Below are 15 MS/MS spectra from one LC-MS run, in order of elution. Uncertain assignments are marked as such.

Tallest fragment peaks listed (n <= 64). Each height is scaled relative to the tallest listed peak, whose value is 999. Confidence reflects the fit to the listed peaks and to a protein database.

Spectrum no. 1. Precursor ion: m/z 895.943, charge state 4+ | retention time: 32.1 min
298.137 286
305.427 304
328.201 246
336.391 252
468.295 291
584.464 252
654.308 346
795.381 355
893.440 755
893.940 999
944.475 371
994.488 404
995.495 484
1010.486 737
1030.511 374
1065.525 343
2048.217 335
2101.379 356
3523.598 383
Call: KAQEEAPQQPEAAAAATTPVTPVGHGHLEANSNEK selected as M+2
ID confidence: 60%
Next best: none
Peak labels: 795.381: y15++, 893.440: y17++, 994.488: y19++, 1065.525: y21++, 328.201: b3, 1010.486: b9, 654.308: b12++, 995.495: b20++, 298.137: int EAP, 893.940: y17++ M+1

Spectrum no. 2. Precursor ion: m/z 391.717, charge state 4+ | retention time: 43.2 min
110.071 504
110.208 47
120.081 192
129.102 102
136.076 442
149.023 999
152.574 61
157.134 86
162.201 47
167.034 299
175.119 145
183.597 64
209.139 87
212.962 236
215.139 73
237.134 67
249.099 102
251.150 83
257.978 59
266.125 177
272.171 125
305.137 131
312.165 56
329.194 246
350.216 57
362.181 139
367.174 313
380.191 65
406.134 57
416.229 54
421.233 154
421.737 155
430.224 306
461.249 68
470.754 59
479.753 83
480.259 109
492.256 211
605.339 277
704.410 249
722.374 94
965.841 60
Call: HQTLELHVLYGPR selected as M+1
ID confidence: 99%
Next best: none
Elemental formula: C71H111N21O19 | Monoisotopic mass: 1561.8365 Da
Peak labels: 175.119: y1, 272.171: y2, 329.194: y3, 492.256: y4, 605.339: y5, 704.410: y6, 421.233: y7++, 266.125: b2, 367.174: b3, 480.259: b4, 722.374: b6, 430.224: b7++, 479.753: b8++, 312.165: y3-NH3, 249.099: b2-NH3, 470.754: b8-H2O++, 209.139: int HV-CO, 215.139: int TL, 237.134: int HV, 251.150: int LH, 350.216: int LHV, 362.181: int ELH-H2O, 380.191: int ELH, 110.071: immonium H, 136.076: immonium Y, 421.737: y7++ M+1

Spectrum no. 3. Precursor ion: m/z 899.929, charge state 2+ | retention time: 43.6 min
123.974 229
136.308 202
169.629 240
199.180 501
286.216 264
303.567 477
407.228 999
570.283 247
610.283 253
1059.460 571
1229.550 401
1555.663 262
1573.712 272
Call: IIDNNGIDSEASYPYK
ID confidence: 90%
Next best: none
Elemental formula: C79H119N19O29 | Monoisotopic mass: 1797.8421 Da | Protein: Cathepsin S (CTSS, P25326) | Taxon: Bos taurus
Peak labels: 407.228: y3, 1059.460: y9, 570.283: b5, 1229.550: b12, 1555.663: y14-NH3, 610.283: b6-NH3, 199.180: a2

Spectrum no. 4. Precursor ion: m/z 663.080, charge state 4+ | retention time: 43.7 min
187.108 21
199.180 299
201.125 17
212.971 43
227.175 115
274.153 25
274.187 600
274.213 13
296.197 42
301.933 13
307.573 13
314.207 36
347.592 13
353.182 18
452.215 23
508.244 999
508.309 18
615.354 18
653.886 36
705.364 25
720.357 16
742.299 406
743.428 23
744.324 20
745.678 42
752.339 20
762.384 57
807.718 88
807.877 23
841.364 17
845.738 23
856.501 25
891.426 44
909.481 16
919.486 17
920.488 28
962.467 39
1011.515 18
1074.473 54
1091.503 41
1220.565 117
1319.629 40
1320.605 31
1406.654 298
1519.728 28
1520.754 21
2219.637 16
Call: LLSVEEAEGPRPPAADPRDEEDVR selected as M+2
ID confidence: 60%
Next best: none
Peak labels: 274.187: y2, 508.244: y8++, 745.678: y20+++, 807.718: y22+++, 227.175: b2, 314.207: b3, 296.197: b3-H2O, 199.180: a2, 187.108: int SV, 201.125: int LS, 452.215: int PPAAD, 742.299: int PRDEED

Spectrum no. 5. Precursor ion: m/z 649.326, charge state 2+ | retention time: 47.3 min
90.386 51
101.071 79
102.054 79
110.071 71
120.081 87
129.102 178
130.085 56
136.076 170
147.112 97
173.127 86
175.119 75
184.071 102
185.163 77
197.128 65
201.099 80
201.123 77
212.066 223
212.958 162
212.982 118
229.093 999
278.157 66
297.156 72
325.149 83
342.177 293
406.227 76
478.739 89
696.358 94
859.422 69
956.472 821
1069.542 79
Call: NNIPYFE(+14.02)TSAK
ID confidence: 85%
Next best: none
Elemental formula: C59H88N14O19 | Monoisotopic mass: 1296.6350 Da | Protein: Ras-related protein Rab-7a (RAB7A, Q3T0F5) | Taxon: Bos taurus
Peak labels: 147.112: y1, 406.227: y4, 696.358: y6, 859.422: y7, 956.472: y8, 478.739: y8++, 1069.542: y9, 229.093: b2, 342.177: b3, 129.102: y1-H2O, 130.085: y1-NH3, 201.123: y2-NH3, 212.066: b2-NH3, 325.149: b3-NH3, 201.099: a2, 120.081: immonium F, 136.076: immonium Y

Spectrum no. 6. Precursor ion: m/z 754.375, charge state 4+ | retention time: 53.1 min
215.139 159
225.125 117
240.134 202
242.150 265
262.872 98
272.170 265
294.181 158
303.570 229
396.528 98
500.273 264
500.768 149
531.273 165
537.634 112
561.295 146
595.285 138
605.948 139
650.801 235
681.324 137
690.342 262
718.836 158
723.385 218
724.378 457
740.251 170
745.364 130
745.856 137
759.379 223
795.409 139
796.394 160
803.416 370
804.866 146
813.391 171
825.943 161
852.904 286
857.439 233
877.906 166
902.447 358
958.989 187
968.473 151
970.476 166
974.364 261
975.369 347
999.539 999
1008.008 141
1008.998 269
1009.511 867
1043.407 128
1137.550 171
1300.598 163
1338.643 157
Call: EKVWAHYEEQPVEELM(+15.99)PVLEEKER selected as M+1
ID confidence: 90%
Next best: none
Elemental formula: C134H205N33O44S | Monoisotopic mass: 3012.4539 Da | Protein: Staphylococcal nuclease domain-containing protein 1 (SND1, Q863B3) | Taxon: Bos taurus
Peak labels: 561.295: y4, 690.342: y5, 803.416: y6, 999.539: y8, 500.273: y8++, 759.379: y12++, 857.439: y14++, 1300.598: b10, 650.801: b10++, 813.391: b13++, 877.906: b14++, 240.134: b2-H2O, 804.866: b13-NH3++

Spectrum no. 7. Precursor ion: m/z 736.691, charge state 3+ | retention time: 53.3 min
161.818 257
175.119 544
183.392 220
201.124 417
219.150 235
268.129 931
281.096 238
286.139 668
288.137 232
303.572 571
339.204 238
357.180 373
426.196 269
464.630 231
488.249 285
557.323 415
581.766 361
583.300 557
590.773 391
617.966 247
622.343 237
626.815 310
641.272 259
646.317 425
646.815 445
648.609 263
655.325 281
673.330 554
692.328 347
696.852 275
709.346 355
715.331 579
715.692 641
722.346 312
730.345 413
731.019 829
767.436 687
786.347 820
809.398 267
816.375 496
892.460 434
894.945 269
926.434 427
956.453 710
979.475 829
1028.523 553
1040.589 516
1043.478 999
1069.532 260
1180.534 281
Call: (+27.99)-ISGASEKDIVHSGLAYTM(+15.99)ER
ID confidence: 40%
Next best: none
Peak labels: 175.119: y1, 786.347: y6, 956.453: y8, 1043.478: y9, 1180.534: y10, 590.773: y10++, 696.852: y12++, 926.434: y16++, 286.139: b3, 357.180: b4, 816.375: b8, 1028.523: b10, 583.300: b11++, 626.815: b12++, 655.325: b13++, 488.249: y4-CH4SO, 722.346: y6-CH4SO, 581.766: y10-H2O++, 809.398: y14-H2O++, 268.129: b3-H2O, 426.196: b5-H2O, 646.317: b13-H2O++, 646.815: b13-NH3++, 201.124: a2, 731.019: prec-NH3+++

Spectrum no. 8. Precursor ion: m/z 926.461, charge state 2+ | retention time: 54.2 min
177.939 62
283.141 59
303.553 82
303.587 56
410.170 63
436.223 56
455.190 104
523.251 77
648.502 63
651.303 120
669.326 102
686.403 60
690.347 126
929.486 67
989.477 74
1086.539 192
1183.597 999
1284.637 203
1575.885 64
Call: DGPNALTPPPTTPEW(+31.99)VK
ID confidence: 35%
Next best: none
Peak labels: 690.347: y5, 989.477: y8, 1086.539: y9, 1183.597: y10, 1284.637: y11, 455.190: b5, 669.326: b7, 651.303: b7-H2O, 283.141: int PNA

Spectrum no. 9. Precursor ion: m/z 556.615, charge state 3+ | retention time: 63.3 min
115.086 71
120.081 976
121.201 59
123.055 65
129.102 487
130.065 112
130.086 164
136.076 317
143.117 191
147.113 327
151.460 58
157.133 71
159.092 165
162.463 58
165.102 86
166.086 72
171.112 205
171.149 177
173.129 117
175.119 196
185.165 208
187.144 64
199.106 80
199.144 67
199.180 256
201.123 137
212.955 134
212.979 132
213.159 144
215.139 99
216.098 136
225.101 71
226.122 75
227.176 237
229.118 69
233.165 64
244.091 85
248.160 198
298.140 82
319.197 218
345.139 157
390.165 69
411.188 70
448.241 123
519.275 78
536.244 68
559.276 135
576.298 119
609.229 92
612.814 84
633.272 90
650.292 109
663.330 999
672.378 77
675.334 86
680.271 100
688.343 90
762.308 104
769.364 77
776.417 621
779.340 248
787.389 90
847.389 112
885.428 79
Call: VAFW(+31.99)NELLSQEATK
ID confidence: 85%
Next best: none
Elemental formula: C75H114N18O25 | Monoisotopic mass: 1666.8203 Da | Protein: Carboxylic ester hydrolase (BREH1, F6RL89) | Taxon: Bos taurus
Peak labels: 147.113: y1, 248.160: y2, 319.197: y3, 448.241: y4, 576.298: y5, 663.330: y6, 776.417: y7, 171.112: b2, 650.292: b5, 779.340: b6, 129.102: y1-H2O, 130.086: y1-NH3, 559.276: y5-NH3, 633.272: b5-NH3, 762.308: b6-NH3, 143.117: a2, 173.129: int LS-CO, 199.180: int LL-CO, 201.123: int LS, 216.098: int SQ, 227.176: int LL, 244.091: int NE, 345.139: int SQE, 609.229: int FW(+31.99)NE, 120.081: immonium F, 159.092: immonium W

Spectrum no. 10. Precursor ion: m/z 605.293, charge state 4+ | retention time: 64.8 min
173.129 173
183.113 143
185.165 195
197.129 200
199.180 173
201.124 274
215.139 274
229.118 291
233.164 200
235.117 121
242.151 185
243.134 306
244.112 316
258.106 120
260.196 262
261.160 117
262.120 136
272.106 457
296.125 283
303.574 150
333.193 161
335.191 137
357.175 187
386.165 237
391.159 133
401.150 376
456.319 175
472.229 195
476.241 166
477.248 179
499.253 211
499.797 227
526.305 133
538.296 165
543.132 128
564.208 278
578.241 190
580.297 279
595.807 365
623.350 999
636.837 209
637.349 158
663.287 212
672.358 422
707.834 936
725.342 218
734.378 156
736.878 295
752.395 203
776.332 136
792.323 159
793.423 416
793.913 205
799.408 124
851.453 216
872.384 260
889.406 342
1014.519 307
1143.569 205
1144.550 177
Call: GAQEIFNELPC(+71.04)EYVEPHELK selected as M+2
ID confidence: 98%
Next best: none
Elemental formula: C108H162N26O35S | Monoisotopic mass: 2415.1417 Da | Protein: Alpha-aminoadipic semialdehyde synthase, mitochondrial (AASS, A8E657) | Taxon: Bos taurus
Peak labels: 260.196: y2, 526.305: y4, 623.350: y5, 752.395: y6, 851.453: y7, 1014.519: y8, 1143.569: y9, 707.834: y11++, 472.229: y11+++, 1144.550: y18++, 386.165: b4, 499.253: b5, 889.406: b8, 734.378: y6-H2O, 872.384: b8-NH3, 357.175: int NEL, 391.159: int FNE, 401.150: int PC(+71.04)E, 477.248: int PHEL, 792.323: int PC(+71.04)EYVE

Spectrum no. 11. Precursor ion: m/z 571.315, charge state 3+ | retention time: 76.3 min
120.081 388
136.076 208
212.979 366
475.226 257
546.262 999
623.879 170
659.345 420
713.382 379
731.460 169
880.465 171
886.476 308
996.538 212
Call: SPLTSNLINLLAENGR
ID confidence: 90%
Next best: none
Elemental formula: C73H126N22O25 | Monoisotopic mass: 1710.9264 Da
Peak labels: 475.226: y4, 546.262: y5, 659.345: y6, 886.476: y8, 713.382: b7

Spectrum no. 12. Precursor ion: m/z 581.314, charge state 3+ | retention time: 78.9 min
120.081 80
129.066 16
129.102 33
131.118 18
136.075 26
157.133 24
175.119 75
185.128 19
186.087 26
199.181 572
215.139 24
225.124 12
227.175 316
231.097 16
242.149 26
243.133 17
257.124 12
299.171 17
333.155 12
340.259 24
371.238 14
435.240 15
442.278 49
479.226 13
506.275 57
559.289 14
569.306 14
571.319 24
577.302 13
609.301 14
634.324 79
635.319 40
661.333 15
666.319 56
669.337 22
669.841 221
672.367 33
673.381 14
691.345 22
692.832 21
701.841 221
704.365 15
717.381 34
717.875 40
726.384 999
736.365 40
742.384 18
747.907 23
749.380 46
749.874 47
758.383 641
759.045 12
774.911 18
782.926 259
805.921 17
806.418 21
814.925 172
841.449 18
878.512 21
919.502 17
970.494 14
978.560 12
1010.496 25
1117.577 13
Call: unidentified

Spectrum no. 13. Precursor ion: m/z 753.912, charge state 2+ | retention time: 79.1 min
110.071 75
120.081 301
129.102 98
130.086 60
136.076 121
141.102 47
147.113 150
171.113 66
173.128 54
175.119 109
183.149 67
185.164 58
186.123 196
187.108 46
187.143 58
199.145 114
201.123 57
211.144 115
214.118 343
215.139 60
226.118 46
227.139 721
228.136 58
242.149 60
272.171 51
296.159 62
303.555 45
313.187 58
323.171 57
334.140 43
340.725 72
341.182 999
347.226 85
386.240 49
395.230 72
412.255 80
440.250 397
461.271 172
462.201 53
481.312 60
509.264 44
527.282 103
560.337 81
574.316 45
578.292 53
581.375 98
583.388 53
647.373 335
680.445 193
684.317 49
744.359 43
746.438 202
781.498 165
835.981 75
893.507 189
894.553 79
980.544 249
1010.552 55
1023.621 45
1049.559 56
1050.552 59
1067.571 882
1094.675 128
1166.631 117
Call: (+27.99)-VVNVSSFVSVNSLK
ID confidence: 85%
Next best: none
Elemental formula: C67H111N17O22 | Monoisotopic mass: 1505.8090 Da | Protein: Carbonyl reductase [NADPH] 1 (CBR1, Q3SZD7) | Taxon: Bos taurus
Peak labels: 147.113: y1, 347.226: y3, 461.271: y4, 560.337: y5, 647.373: y6, 746.438: y7, 893.507: y8, 980.544: y9, 1067.571: y10, 1166.631: y11, 227.139: b2, 341.182: b3, 440.250: b4, 527.282: b5, 129.102: y1-H2O, 130.086: y1-NH3, 1049.559: y10-H2O, 1050.552: y10-NH3, 323.171: b3-H2O, 744.359: b7-NH3, 199.145: a2, 313.187: a3, 412.255: a4, 173.128: int SL-CO, 186.123: int VN-CO, 187.108: int VS, 201.123: int SL, 214.118: int VN, 120.081: immonium F

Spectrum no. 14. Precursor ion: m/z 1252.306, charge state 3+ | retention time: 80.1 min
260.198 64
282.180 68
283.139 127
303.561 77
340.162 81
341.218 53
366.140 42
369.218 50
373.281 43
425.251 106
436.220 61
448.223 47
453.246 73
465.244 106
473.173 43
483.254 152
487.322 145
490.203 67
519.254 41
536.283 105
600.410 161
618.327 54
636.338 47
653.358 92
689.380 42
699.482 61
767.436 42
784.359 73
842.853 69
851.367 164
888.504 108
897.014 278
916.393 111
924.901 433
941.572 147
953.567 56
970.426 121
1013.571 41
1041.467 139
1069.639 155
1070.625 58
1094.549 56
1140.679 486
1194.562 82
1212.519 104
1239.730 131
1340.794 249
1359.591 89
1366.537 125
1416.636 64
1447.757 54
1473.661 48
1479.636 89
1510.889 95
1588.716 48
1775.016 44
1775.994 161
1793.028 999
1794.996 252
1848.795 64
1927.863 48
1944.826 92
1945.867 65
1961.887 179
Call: APISNPGM(+15.99)GEAGNFGGNNFIPANGLTVAQNQVLNLIK selected as M+1
ID confidence: 85%
Next best: APISNP(+15.99)GMGEAGNFGGNNFIPANGLTVAQNQVLNLIK selected as M+1, 15%
Elemental formula: C164H261N47O52S | Monoisotopic mass: 3752.8944 Da | Protein: Replication protein A 32 kDa subunit (RPA2, F6RU89) | Taxon: Bos taurus
Peak labels under the best match: 260.198: y2, 373.281: y3, 487.322: y4, 600.410: y5, 699.482: y6, 941.572: y8, 1069.639: y9, 1140.679: y10, 1239.730: y11, 1340.794: y12, 1510.889: y14, 1793.028: y17, 897.014: y17++, 953.567: y18++, 282.180: b3, 369.218: b4, 483.254: b5, 784.359: b8, 970.426: b10, 1041.467: b11, 1212.519: b13, 1359.591: b14, 1416.636: b15, 1473.661: b16, 1848.795: b19, 1961.887: b20, 1775.016: y17-H2O, 1775.994: y17-NH3, 888.504: y17-NH3++, 465.244: b5-H2O, 1944.826: b20-NH3, 341.218: a4, 283.139: int PAN, 340.162: int PANG, 453.246: int PANGL

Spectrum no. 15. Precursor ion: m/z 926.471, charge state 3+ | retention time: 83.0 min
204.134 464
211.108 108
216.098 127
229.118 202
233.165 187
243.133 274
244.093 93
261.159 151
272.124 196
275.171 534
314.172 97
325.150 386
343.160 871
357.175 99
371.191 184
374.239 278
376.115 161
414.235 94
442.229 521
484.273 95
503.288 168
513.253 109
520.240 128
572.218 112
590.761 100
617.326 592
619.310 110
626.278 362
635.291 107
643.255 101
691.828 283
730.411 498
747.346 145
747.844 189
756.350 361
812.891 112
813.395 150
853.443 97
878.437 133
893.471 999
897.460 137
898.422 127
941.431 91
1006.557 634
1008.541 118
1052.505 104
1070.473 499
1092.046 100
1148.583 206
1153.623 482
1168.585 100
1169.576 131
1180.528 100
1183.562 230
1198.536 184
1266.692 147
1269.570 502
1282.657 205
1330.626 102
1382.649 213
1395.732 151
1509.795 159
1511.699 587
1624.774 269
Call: (+27.99)-VTNVGDGTTHSTALELFLYLNEVAGK
ID confidence: 85%
Next best: none
Elemental formula: C123H193N31O42 | Monoisotopic mass: 2776.3919 Da | Protein: Argininosuccinate synthase (ASS1, P14568) | Taxon: Bos taurus
Peak labels: 204.134: y2, 275.171: y3, 374.239: y4, 503.288: y5, 617.326: y6, 730.411: y7, 893.471: y8, 1006.557: y9, 1153.623: y10, 1266.692: y11, 1395.732: y12, 1168.585: y22++, 229.118: b2, 343.160: b3, 442.229: b4, 1198.536: b12, 1269.570: b13, 635.291: b13++, 1382.649: b14, 691.828: b14++, 1511.699: b15, 756.350: b15++, 1624.774: b16, 812.891: b16++, 211.108: b2-H2O, 325.150: b3-H2O, 1180.528: b12-H2O, 590.761: b12-H2O++, 626.278: b13-H2O++, 747.346: b15-H2O++, 747.844: b15-NH3++, 414.235: a4, 216.098: int TN, 233.165: int LF-CO, 243.133: int LE, 244.093: int NE, 261.159: int LF, 272.124: int VGD, 314.172: int ALE, 357.175: int LNE, 520.240: int YLNE, 813.395: b16++ M+1

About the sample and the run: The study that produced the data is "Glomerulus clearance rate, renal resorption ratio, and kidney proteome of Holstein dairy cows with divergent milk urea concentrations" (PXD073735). Origin (species): Bos taurus. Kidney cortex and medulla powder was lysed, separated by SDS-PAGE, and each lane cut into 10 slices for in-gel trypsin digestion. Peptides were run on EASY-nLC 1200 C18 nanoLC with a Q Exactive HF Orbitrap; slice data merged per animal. Recorded for this sample: strain: German Holstein; material: kidney cortex and medulla; medium: total mixed ration, 15% crude protein. Protease used: trypsin. Acquisition instrument: Q Exactive HF.